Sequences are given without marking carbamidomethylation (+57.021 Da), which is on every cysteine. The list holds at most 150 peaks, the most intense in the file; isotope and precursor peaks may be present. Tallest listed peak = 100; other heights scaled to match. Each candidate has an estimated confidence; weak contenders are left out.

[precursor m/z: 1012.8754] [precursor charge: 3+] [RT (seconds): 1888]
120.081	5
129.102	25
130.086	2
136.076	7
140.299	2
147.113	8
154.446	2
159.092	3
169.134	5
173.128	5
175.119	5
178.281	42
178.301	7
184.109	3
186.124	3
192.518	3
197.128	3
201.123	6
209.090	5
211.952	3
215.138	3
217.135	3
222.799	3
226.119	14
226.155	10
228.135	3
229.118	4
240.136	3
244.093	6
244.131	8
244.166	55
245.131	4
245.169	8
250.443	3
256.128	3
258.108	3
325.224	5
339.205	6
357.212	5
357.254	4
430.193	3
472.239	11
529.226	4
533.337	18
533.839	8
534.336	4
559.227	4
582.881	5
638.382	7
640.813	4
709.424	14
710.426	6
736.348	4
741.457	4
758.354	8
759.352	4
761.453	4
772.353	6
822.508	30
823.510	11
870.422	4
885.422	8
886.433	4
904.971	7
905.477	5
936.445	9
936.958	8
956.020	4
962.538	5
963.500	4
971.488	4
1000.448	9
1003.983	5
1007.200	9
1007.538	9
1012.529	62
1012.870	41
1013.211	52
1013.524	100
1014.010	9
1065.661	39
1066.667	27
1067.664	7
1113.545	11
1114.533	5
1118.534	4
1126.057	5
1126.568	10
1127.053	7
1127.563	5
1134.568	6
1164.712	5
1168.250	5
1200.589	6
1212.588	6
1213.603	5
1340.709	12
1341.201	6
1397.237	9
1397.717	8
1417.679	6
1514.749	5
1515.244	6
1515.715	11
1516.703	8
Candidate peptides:
1. DKLDGNELDLSLSDLN[Deamidated]EVPVKELAALPK | 0.85
2. anything else | 0.15
Modifications: deamidation on N16
Error: +4.3 ppm
Bonds covered: 15 of 27
Species: Mus musculus
Neutral mass: 3035.604 Da
Residues whose order the peaks leave open: D1-K2, G5-E7, L12-D14, L15-E17, P19-K21, E22-A25
Fragment matches:
- 129.10: y1-H2O
- 130.09: y1-NH3
- 147.11: y1
- 169.13: int. VP-CO
- 173.13: int. LS-CO
- 197.13: int. VP
- 201.12: int. LS
- 226.12: b2-H2O
- 226.16: y2-H2O
- 229.12: int. LD
- 244.09: int. NE
- 244.13: b2
- 244.17: y2
- 245.17: y2 iso1
- 256.13: b5-H2O++
- 325.22: int. PVK
- 339.21: b3-H2O
- 357.21: b3
- 357.25: y3
- 472.24: b4
- 533.34: y10++
- 533.84: y10++ iso1
- 534.34: y10++ iso2
- 582.88: y11++
- 638.38: y12-H2O++
- 741.46: y7
- 758.35: b14++
- 761.45: y14++
- 772.35: b7
- 885.42: b8
- 886.43: b8 iso1
- 936.96: b17++
- 962.54: y18++
- 1000.45: b9
- 1007.20: parent-NH3+++
- 1007.54: parent-NH3+++ iso1
- 1012.87: parent+++
- 1013.21: parent+++ iso1
- 1065.66: y10
- 1066.67: y10 iso1
- 1067.66: y10 iso2
- 1113.55: b10
- 1164.71: y11
- 1200.59: b11
- 1340.71: y25++
- 1341.20: y25++ iso1
- 1397.24: b26++
- 1515.72: b14

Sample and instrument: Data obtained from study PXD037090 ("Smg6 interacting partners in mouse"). The sample under study is from Mus musculus. Sample details: material: chromatoid body from testis; genotype: Smg6 germ-cell conditional knockout (Ngn3-Cre); extract: DDX4 immunoprecipitation (chromatoid body isolation). Protein cleavage by trypsin. Instrument used: LTQ Orbitrap Elite. Fragmentation used: HCD.